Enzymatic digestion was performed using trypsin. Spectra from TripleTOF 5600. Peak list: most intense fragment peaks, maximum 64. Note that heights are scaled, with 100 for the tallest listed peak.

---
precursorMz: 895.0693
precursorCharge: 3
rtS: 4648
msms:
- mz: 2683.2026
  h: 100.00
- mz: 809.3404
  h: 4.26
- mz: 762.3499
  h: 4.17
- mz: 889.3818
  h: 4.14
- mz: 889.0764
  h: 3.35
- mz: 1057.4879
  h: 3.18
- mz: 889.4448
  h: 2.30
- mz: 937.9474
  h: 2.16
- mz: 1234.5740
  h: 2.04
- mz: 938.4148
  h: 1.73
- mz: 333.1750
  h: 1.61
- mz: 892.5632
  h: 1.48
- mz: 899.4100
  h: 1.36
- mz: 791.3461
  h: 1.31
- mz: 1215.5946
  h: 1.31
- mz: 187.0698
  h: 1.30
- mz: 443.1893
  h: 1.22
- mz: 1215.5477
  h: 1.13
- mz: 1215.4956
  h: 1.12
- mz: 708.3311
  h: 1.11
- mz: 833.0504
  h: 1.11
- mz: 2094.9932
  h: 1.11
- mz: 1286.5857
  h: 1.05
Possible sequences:
1. DAAGQQHTPAAGEYAGTGTHGAEATGEK	90%
Monoisotopic mass: 2682.1906 Da
Intensity explained: 21%
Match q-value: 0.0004
Order taken from the database: D1-A2, A3-Q5, Q6-T8, P9-Y14, G16-T17, G18-T19, G21-T25, G26-K28
Explained peaks: b8 809.3404, y8 762.3499, precursor-NH3+++ 889.3818, precursor-H2O+++ 889.0764, y11 1057.4879, y20++ 937.9474, y3 333.1750, y9 899.4100, b8-H2O 791.3461, b2 187.0698, b5 443.1893, y13 1215.5477, y14 1286.5857